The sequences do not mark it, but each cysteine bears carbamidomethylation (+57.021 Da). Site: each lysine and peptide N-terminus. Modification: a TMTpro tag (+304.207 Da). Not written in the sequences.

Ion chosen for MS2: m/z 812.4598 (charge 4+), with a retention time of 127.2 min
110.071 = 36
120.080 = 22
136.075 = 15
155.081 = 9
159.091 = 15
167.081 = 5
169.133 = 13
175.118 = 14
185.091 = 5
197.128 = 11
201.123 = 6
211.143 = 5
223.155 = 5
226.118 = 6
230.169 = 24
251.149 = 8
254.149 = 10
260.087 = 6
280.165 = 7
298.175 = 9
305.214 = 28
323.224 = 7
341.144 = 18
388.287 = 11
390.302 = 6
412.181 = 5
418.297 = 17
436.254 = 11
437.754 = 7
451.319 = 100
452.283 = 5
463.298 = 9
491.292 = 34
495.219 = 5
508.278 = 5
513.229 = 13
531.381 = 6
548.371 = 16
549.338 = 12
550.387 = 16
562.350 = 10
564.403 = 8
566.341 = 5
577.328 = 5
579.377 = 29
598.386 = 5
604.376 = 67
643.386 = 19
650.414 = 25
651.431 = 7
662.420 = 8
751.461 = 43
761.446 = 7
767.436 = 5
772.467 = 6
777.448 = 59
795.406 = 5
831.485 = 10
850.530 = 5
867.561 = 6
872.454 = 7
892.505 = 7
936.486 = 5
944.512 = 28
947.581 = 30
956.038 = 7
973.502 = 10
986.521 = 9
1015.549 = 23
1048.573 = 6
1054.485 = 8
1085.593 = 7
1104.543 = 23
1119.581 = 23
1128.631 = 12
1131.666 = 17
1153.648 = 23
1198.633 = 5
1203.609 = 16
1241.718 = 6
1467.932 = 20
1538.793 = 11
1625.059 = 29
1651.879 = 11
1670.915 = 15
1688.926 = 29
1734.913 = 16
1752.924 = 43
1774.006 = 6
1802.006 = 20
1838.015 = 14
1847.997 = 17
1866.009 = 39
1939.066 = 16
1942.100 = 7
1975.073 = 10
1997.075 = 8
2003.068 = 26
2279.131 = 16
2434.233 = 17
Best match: no reliable match
Observed mass: 3245.810 Da

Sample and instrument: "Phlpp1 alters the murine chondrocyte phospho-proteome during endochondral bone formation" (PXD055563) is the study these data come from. Species of origin: Mus musculus. Recorded for this sample: material: chondrocytes; extract: total protein (unenriched); fraction: 02. Enzyme: trypsin. Note that the instrument was Orbitrap Fusion Lumos.